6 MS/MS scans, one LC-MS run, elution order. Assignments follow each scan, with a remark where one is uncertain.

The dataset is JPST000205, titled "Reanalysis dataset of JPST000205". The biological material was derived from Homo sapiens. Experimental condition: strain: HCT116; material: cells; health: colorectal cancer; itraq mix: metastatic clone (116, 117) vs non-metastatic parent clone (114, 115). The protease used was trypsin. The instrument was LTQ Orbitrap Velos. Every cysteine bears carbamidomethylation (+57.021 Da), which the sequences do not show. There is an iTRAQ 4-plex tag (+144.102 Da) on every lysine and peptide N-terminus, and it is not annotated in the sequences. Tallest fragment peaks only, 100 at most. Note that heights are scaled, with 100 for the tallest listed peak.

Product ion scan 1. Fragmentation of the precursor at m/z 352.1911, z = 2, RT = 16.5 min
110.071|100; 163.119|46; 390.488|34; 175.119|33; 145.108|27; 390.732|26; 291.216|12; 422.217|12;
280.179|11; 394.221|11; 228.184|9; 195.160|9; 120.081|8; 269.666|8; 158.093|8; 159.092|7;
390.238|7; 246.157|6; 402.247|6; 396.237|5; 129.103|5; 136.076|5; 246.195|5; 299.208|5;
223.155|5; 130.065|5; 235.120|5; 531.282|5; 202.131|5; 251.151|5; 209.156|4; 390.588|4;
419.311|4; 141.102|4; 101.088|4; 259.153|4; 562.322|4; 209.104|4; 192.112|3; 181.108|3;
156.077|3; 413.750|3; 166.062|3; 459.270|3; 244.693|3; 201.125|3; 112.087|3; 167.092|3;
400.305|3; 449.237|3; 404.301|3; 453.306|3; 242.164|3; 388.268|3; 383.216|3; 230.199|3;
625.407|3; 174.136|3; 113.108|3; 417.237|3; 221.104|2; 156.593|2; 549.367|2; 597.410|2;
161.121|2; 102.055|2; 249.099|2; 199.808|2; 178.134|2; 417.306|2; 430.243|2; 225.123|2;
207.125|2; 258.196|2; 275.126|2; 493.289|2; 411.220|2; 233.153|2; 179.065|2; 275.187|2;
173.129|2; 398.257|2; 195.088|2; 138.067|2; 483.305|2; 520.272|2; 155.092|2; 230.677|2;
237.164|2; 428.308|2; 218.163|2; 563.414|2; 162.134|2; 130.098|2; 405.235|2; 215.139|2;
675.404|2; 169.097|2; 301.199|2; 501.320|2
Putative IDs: unassigned

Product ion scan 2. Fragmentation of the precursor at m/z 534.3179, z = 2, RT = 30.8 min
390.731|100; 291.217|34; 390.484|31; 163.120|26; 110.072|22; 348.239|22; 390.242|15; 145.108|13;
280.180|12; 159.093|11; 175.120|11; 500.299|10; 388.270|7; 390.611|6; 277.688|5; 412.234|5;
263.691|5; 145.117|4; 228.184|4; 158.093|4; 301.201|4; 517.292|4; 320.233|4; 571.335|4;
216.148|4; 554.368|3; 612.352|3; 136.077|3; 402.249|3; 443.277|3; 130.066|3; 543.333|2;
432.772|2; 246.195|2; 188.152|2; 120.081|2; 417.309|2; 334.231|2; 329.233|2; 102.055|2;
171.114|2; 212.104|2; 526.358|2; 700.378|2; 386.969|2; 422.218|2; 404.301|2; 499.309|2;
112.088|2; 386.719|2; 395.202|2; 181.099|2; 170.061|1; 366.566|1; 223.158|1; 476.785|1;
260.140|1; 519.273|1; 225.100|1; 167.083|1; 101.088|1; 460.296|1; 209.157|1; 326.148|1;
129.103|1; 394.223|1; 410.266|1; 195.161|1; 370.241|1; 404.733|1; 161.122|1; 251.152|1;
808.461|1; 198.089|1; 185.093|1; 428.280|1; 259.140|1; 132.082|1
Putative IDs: not identified

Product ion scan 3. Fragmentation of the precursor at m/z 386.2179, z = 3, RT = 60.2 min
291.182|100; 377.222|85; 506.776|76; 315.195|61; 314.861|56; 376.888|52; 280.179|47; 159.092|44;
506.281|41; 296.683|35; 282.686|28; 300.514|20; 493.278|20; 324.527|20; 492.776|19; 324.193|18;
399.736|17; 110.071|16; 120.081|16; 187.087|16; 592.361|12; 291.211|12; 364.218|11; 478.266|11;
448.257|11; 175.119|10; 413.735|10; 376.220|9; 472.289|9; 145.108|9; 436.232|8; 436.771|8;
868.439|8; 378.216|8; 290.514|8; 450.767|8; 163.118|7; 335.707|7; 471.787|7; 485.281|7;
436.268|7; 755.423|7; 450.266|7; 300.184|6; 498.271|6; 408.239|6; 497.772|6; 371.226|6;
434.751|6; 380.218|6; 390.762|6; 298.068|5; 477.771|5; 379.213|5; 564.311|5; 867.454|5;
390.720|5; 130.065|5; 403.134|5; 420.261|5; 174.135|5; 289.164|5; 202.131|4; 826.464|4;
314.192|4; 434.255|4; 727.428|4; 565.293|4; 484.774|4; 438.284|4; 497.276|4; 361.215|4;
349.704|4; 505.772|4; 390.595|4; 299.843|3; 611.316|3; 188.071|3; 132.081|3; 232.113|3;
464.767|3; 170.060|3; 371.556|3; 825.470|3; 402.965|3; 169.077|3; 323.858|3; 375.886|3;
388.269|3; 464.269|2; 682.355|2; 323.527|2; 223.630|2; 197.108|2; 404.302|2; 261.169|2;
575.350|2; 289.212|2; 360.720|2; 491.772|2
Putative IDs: unknown

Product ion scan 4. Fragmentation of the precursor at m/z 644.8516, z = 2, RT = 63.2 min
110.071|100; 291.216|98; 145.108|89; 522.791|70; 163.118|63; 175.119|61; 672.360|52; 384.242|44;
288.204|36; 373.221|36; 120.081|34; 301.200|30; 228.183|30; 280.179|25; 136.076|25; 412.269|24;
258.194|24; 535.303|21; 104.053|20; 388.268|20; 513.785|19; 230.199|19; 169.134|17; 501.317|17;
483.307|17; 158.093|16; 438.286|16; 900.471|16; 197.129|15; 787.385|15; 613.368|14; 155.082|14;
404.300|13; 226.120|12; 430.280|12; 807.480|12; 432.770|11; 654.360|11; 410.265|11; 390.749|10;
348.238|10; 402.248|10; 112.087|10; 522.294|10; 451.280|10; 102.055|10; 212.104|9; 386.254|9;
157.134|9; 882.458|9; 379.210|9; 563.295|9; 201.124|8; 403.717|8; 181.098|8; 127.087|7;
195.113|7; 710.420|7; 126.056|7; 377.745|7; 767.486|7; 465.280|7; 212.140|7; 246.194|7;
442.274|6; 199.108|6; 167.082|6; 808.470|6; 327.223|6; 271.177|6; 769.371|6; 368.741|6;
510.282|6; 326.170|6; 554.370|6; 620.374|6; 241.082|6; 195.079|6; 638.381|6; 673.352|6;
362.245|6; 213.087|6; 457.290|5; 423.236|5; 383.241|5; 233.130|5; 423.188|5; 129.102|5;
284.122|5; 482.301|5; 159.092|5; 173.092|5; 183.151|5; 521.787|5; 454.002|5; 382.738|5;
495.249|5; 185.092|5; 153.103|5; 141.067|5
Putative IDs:
1) LQASGDALVDR, 80%
Peak labels:
mz,ion
145.108,tag ion
175.119,y1
258.194,b1
230.199,a1
158.093,y1-17
112.087,immonium R-17
386.254,b2
457.290,b3

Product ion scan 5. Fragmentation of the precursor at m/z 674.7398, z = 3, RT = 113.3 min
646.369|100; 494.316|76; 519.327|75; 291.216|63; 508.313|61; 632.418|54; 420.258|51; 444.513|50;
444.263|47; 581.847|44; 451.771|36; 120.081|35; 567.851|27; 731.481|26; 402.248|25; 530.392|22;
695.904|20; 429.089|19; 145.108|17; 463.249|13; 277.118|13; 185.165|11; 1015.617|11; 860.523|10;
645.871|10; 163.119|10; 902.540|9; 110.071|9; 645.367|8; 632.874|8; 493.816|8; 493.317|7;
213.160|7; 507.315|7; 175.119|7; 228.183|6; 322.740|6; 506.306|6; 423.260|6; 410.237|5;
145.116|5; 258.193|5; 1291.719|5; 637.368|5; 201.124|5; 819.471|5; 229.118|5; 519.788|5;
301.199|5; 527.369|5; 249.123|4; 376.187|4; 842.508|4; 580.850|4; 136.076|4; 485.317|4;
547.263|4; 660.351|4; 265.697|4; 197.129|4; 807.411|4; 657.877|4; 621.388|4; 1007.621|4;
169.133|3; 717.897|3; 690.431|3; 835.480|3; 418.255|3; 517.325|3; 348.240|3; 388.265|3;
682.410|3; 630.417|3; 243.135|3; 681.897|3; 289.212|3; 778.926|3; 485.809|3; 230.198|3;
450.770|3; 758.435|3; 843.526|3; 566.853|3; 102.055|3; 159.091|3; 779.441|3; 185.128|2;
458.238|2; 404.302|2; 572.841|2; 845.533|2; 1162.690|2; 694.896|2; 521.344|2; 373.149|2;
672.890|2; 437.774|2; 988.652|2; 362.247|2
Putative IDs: none found

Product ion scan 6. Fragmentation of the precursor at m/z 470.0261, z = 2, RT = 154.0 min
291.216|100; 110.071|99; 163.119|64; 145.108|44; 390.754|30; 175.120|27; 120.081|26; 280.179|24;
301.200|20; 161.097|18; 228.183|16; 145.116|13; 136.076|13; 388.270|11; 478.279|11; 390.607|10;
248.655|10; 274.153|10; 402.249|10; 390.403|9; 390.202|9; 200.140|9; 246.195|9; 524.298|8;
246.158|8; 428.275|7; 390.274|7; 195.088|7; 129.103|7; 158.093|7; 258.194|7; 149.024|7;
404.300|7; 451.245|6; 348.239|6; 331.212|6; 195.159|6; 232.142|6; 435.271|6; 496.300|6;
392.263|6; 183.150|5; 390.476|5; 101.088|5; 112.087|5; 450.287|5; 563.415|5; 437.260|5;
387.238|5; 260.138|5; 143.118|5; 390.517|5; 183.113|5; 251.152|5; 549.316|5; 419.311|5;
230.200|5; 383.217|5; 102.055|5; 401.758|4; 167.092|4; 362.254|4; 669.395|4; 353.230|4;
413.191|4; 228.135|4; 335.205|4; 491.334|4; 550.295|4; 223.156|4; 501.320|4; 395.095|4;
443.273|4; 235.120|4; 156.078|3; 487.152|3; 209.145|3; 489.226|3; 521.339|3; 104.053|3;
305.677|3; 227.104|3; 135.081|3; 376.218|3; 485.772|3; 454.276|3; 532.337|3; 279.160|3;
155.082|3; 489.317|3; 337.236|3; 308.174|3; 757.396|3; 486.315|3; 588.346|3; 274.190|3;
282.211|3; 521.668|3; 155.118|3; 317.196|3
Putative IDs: no confident match